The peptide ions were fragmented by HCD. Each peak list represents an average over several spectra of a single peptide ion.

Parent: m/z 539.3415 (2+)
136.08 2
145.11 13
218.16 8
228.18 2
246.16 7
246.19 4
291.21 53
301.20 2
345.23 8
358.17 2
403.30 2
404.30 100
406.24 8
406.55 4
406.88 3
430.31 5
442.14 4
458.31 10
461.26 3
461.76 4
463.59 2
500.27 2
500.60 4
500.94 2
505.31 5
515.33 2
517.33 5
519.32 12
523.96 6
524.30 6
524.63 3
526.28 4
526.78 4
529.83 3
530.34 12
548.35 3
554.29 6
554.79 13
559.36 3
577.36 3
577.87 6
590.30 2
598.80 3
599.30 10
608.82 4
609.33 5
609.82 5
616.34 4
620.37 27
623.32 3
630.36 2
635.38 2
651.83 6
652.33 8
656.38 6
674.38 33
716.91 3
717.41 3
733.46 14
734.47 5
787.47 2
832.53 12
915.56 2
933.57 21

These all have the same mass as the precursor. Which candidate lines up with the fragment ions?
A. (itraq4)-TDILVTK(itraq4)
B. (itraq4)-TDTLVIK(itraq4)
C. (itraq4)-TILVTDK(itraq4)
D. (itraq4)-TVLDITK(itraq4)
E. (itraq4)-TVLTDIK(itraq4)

Candidate E: (itraq4)-TVLTDIK(itraq4).

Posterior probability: 99%
Annotated peaks: 145.11 (cleaved tag), 218.16 (a1), 246.16 (b1), 291.21 (y1), 345.23 (b2), 404.30 (y2), 430.31 (a3), 458.31 (b3), 519.32 (y3), 530.34 (precursor-H2O 2+), 559.36 (b4), 620.37 (y4), 656.38 (b5-H2O), 674.38 (b5), 733.46 (y5), 734.47 (y5 iso1), 787.47 (b6), 832.53 (y6)